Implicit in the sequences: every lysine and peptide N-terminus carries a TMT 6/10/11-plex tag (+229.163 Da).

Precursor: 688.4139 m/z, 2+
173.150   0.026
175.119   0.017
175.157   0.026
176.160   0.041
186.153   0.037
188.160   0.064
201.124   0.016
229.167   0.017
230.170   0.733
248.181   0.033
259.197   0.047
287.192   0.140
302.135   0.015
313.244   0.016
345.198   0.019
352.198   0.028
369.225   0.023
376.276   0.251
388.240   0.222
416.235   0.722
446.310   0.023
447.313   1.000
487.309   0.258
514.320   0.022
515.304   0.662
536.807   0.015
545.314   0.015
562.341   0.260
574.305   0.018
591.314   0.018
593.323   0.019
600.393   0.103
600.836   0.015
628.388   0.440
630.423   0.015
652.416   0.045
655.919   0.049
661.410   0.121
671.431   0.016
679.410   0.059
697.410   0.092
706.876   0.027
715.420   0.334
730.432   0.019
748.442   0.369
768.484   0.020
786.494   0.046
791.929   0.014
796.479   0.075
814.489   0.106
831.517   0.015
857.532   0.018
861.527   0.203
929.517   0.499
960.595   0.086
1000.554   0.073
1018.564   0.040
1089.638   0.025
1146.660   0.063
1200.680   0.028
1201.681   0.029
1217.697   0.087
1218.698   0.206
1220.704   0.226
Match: GEVISVDAK
How sure: 99%
Chemical formula: C55[13C]8H108N12[15N]2O19; Precursor mass error: +0.6 ppm; Cleavages seen: 8 of 8; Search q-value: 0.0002; Order not shown by the fragments: none
Peak identities: 447.313: y2+, 230.170: intact tag, 416.235: b2+, 515.304: b3+, 929.517: b7+, 628.388: b4+, 748.442: y5+, 715.420: b5+, 562.341: y3+, 487.309: a3+, 376.276: y1+, 388.240: a2+, 861.527: y6+, 287.192: b1+, 661.410: y4+, 814.489: b6+, 600.393: a4+, 697.410: b5-H2O+, 960.595: y7+, 796.479: b6-H2O+, 1000.554: b8+, 679.410: precursor-H2O++, 259.197: a1+, 786.494: a6+, 1089.638: y8+, 730.432: y5-H2O+, 201.124: internal IS, 302.135: internal SVD, 536.807: y8-NH3++

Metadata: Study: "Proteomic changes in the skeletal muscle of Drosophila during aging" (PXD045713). The sample material stems from Drosophila melanogaster. The study asks how the skeletal muscle proteome of Drosophila changes with age, as part of work on the ubiquitin-conjugating enzyme UBE2D/eff in proteostasis. Thoraces from young (1-week) and old (8-week) male w1118 flies (5 biological replicates each) were TMT-labelled, pooled and fractionated, so every run holds all samples. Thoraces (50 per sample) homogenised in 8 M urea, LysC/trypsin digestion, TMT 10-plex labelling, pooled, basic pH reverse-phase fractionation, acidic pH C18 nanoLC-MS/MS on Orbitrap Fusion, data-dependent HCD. Sample details: run type: fraction series; strain: w1118; material: thorax (skeletal muscle), male; mixed conditions: age 1 week and 8 weeks; fraction: 11. Protease used: trypsin. MS2 spectra: HCD, acquired on Orbitrap Fusion.